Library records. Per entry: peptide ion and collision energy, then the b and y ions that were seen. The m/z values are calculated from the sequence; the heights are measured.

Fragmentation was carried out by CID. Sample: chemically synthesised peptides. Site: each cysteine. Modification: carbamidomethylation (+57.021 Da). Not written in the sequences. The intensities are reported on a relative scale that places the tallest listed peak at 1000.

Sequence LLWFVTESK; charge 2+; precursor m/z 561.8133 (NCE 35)
* <peak mz="1009.535" i="20"/> [y8]
* <peak mz="976.514" i="20"/> [b8]
* <peak mz="896.451" i="1000"/> [y7]
* <peak mz="889.482" i="20"/> [b7]
* <peak mz="760.439" i="40"/> [b6]
* <peak mz="710.372" i="260"/> [y6]
* <peak mz="659.392" i="90"/> [b5]
* <peak mz="505.271" i="30"/> [y8++]
* <peak mz="464.235" i="120"/> [y4]
* <peak mz="448.729" i="290"/> [y7++]
* <peak mz="413.255" i="110"/> [b3]
* <peak mz="363.187" i="50"/> [y3]
* <peak mz="234.145" i="40"/> [y2]
* <peak mz="227.175" i="200"/> [b2]

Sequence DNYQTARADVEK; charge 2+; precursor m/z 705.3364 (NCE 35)
* <peak mz="1263.560" i="440"/> [b11]
* <peak mz="1180.596" i="30"/> [y10]
* <peak mz="1134.517" i="340"/> [b10]
* <peak mz="1035.449" i="680"/> [b9]
* <peak mz="1017.532" i="130"/> [y9]
* <peak mz="920.422" i="110"/> [b8]
* <peak mz="889.474" i="220"/> [y8]
* <peak mz="849.385" i="80"/> [b7]
* <peak mz="788.426" i="90"/> [y7]
* <peak mz="717.389" i="50"/> [y6]
* <peak mz="693.284" i="20"/> [b6]
* <peak mz="647.823" i="1000"/> [y11++]
* <peak mz="632.284" i="50"/> [b11++]
* <peak mz="622.247" i="30"/> [b5]
* <peak mz="590.801" i="240"/> [y10++]
* <peak mz="567.762" i="20"/> [b10++]
* <peak mz="561.288" i="70"/> [y5]
* <peak mz="521.199" i="10"/> [b4]
* <peak mz="518.228" i="50"/> [b9++]
* <peak mz="509.270" i="70"/> [y9++]
* <peak mz="490.251" i="40"/> [y4]
* <peak mz="393.140" i="50"/> [b3]
* <peak mz="375.224" i="290"/> [y3]
* <peak mz="359.198" i="40"/> [y6++]
* <peak mz="276.155" i="70"/> [y2]
* <peak mz="230.077" i="60"/> [b2]

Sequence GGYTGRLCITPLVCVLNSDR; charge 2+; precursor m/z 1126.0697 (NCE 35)
* <peak mz="1961.994" i="38"/> [b18]
* <peak mz="1874.962" i="76"/> [b17]
* <peak mz="1760.919" i="132"/> [b16]
* <peak mz="1659.856" i="396"/> [y14]
* <peak mz="1647.835" i="113"/> [b15]
* <peak mz="1548.766" i="76"/> [b14]
* <peak mz="1546.772" i="434"/> [y13]
* <peak mz="1388.735" i="434"/> [b13]
* <peak mz="1386.741" i="264"/> [y12]
* <peak mz="1289.667" i="208"/> [b12]
* <peak mz="1273.657" i="604"/> [y11]
* <peak mz="1172.609" i="1000"/> [y10]
* <peak mz="1097.559" i="76"/> [y19++]
* <peak mz="1079.530" i="453"/> [b10]
* <peak mz="1075.556" i="57"/> [y9]
* <peak mz="1069.048" i="94"/> [y18++]
* <peak mz="1039.014" i="19"/> [b19++]
* <peak mz="987.517" i="94"/> [y17++]
* <peak mz="981.500" i="57"/> [b18++]
* <peak mz="978.483" i="245"/> [b9]
* <peak mz="962.472" i="189"/> [y8]
* <peak mz="937.984" i="76"/> [b17++]
* <peak mz="936.993" i="132"/> [y16++]
* <peak mz="908.482" i="76"/> [y15++]
* <peak mz="880.963" i="19"/> [b16++]
* <peak mz="865.398" i="94"/> [b8]
* <peak mz="863.404" i="283"/> [y7]
* <peak mz="830.431" i="57"/> [y14++]
* <peak mz="774.887" i="76"/> [b14++]
* <peak mz="705.368" i="57"/> [b7]
* <peak mz="703.373" i="76"/> [y6]
* <peak mz="693.874" i="38"/> [y12++]
* <peak mz="645.337" i="38"/> [b12++]
* <peak mz="604.305" i="76"/> [y5]
* <peak mz="592.284" i="208"/> [b6]
* <peak mz="588.795" i="38"/> [b11++]
* <peak mz="491.221" i="57"/> [y4]
* <peak mz="436.183" i="38"/> [b5]
* <peak mz="379.161" i="38"/> [b4]
* <peak mz="377.178" i="38"/> [y3]

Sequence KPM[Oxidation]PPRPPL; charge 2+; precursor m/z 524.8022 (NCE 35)
* <peak mz="920.502" i="110"/> [y8]
* <peak mz="823.449" i="130"/> [y7]
* <peak mz="723.397" i="70"/> [b6]
* <peak mz="676.414" i="1000"/> [y6]
* <peak mz="579.361" i="70"/> [y5]
* <peak mz="482.309" i="130"/> [y4]
* <peak mz="460.755" i="770"/> [y8++]
* <peak mz="459.255" i="40"/> [b8++]
* <peak mz="412.228" i="110"/> [y7++]
* <peak mz="410.729" i="40"/> [b7++]
* <peak mz="373.190" i="110"/> [b3]
* <peak mz="362.202" i="30"/> [b6++]
* <peak mz="338.711" i="170"/> [y6++]
* <peak mz="326.207" i="190"/> [y3]
* <peak mz="290.184" i="10"/> [y5++]
* <peak mz="284.152" i="40"/> [b5++]
* <peak mz="229.155" i="50"/> [y2]
* <peak mz="226.155" i="120"/> [b2]

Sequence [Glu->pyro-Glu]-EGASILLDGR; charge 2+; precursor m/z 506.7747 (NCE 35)
* <peak mz="838.430" i="20"/> [b9]
* <peak mz="781.409" i="90"/> [b8]
* <peak mz="773.452" i="10"/> [y7]
* <peak mz="686.420" i="90"/> [y6]
* <peak mz="666.382" i="660"/> [b7]
* <peak mz="573.336" i="1000"/> [y5]
* <peak mz="553.298" i="620"/> [b6]
* <peak mz="460.251" i="620"/> [y4]
* <peak mz="451.259" i="10"/> [y9++]
* <peak mz="440.214" i="360"/> [b5]
* <peak mz="422.748" i="540"/> [y8++]
* <peak mz="387.229" i="20"/> [y7++]
* <peak mz="347.167" i="710"/> [y3]
* <peak mz="343.713" i="20"/> [y6++]
* <peak mz="327.130" i="40"/> [b4]
* <peak mz="232.140" i="130"/> [y2]
* <peak mz="175.119" i="30"/> [y1]

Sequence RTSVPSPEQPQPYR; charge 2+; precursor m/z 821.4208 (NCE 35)
* <peak mz="1485.733" i="170"/> [y13]
* <peak mz="1467.723" i="128"/> [b13]
* <peak mz="1384.686" i="170"/> [y12]
* <peak mz="1297.654" i="85"/> [y11]
* <peak mz="1207.607" i="489"/> [b11]
* <peak mz="1198.585" i="638"/> [y10]
* <peak mz="1014.500" i="170"/> [y8]
* <peak mz="982.495" i="468"/> [b9]
* <peak mz="854.437" i="1000"/> [b8]
* <peak mz="788.405" i="745"/> [y6]
* <peak mz="743.370" i="21"/> [y13++]
* <peak mz="734.365" i="64"/> [b13++]
* <peak mz="725.394" i="106"/> [b7]
* <peak mz="660.346" i="213"/> [y5]
* <peak mz="628.341" i="149"/> [b6]
* <peak mz="599.796" i="85"/> [y10++]
* <peak mz="563.294" i="21"/> [y4]
* <peak mz="541.309" i="64"/> [b5]
* <peak mz="507.754" i="106"/> [y8++]
* <peak mz="459.227" i="21"/> [y7++]
* <peak mz="444.257" i="234"/> [b4]
* <peak mz="435.235" i="170"/> [y3]
* <peak mz="427.722" i="64"/> [b8++]
* <peak mz="345.188" i="43"/> [b3]
* <peak mz="338.182" i="43"/> [y2]
* <peak mz="258.156" i="21"/> [b2]